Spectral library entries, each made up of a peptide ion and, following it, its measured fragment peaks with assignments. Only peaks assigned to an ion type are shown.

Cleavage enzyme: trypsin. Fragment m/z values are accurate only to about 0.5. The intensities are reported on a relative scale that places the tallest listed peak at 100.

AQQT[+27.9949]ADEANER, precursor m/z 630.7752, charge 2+
1061.5,100 y9
522.3,56 y9-H2O++
733.4,55 y6
531.3,40 y9++
933.5,39 y8
489.3,37 y4
804.4,33 y7
418.2,22 y3
1044.6,20 y9-NH3
328.2,10 b3
200.0,9 b2
843.5,6 b8
304.2,5 y2
457.2,5 b4
772.3,4 b7
311.1,4 b3-NH3
183.1,4 b2-NH3
528.2,3 b5
1086.6,3 b10
754.4,3 b7-H2O
643.4,3 b6
1172.6,3 y10-NH3
Reliability: fairly confident

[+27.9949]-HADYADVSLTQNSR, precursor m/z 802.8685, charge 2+
701.2,100 b6
1090.6,58 y10
904.5,56 y8
1019.5,54 y9
605.3,47 y5
515.2,33 b4
718.4,26 y6
683.3,24 b6-H2O
352.1,24 b3
1368.7,24 y12
1253.7,23 y11
586.2,22 b5
805.4,20 y7
487.2,17 a4 or y4-NH3
982.5,16 b9-H2O
504.3,14 y4
869.3,13 b8-H2O
887.4,12 b8
568.2,12 b5-H2O
497.2,9 b4-H2O
1439.9,9 y13
376.2,8 y3
1001.7,7 y9-H2O
886.5,6 y8-H2O
334.1,6 b3-H2O
702.3,6 b6 iso1
1083.5,5 b10-H2O
1101.6,5 b10
1000.6,5 b9
1002.6,4 y9-H2O iso1
Reliability: fairly confident